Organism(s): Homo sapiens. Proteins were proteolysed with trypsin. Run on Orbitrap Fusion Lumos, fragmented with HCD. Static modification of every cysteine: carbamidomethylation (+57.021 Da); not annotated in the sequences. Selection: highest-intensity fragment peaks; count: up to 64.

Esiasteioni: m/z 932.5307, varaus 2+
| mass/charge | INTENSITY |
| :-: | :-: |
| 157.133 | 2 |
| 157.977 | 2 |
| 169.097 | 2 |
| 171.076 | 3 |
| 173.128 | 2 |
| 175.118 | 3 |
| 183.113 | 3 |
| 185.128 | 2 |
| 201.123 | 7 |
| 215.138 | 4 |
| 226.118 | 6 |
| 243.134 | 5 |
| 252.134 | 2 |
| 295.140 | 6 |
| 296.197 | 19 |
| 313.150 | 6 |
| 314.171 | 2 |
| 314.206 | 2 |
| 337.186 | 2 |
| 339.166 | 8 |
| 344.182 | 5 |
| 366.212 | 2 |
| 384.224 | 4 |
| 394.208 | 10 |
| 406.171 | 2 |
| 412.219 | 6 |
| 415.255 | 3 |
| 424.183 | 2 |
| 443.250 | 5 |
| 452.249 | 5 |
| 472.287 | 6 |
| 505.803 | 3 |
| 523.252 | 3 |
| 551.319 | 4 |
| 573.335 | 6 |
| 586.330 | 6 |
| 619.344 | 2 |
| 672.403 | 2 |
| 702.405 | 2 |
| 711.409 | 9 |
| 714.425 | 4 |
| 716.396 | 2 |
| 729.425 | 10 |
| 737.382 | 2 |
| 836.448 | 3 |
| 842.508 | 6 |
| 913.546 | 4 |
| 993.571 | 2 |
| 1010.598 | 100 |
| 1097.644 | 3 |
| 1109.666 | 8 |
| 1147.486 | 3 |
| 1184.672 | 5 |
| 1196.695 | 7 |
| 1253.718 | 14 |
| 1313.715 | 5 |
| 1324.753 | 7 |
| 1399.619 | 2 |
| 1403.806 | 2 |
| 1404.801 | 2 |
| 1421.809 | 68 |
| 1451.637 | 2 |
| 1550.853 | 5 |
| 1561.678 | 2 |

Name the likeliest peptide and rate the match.
VTIEPAGSVPALGVTPTVR (0.99)

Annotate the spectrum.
[(157.133, "int(AL-CO)"), (169.097, "int(PA)"), (173.128, "a2"), (175.118, "y1"), (183.113, "b2-H2O"), (185.128, "int(AL)"), (201.123, "b2"), (215.138, "int(TI)"), (226.118, "int(PAG)"), (243.134, "int(IE)"), (296.197, "b3-H2O"), (313.150, "int(PAGS)"), (314.206, "b3"), (344.182, "int(TIE)"), (412.219, "int(PAGSV)"), (415.255, "a4"), (443.250, "b4"), (472.287, "y4"), (505.803, "y10++"), (573.335, "y5"), (672.403, "y6"), (702.405, "y15-H2O++"), (711.409, "y15++"), (729.425, "y7"), (737.382, "b8-H2O"), (836.448, "b9-H2O"), (842.508, "y8"), (913.546, "y9"), (993.571, "y10-NH3"), (1010.598, "y10"), (1109.666, "y11"), (1196.695, "y12"), (1253.718, "y13"), (1324.753, "y14"), (1403.806, "y15-H2O"), (1404.801, "y15-H2O isotope"), (1421.809, "y15"), (1550.853, "y16")]

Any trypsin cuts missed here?
There are none.

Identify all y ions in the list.
y1, y4, y5, y6, y7, y8, y9, y10, y11, y12, y13, y14, y15 and y16.

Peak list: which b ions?
b2, b3 and b4.

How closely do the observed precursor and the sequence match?
Expected m/z 932.5306; deviation +0.2 ppm.